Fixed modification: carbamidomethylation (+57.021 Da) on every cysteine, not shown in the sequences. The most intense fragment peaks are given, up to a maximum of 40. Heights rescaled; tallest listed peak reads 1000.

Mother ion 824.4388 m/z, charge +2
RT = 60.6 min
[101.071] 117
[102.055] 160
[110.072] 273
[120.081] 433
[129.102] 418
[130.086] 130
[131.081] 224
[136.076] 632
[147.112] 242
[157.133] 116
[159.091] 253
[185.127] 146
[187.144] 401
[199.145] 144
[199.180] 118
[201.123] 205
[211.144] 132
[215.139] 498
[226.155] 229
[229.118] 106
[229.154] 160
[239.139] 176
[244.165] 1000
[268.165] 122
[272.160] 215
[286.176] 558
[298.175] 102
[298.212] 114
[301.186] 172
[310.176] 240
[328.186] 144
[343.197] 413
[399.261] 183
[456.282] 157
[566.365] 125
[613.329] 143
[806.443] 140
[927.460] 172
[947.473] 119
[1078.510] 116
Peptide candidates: unknown
Observed mass: 1646.863 Da

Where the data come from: Peptides were generated by digestion with trypsin. Instrument and fragmentation method: Q Exactive, HCD.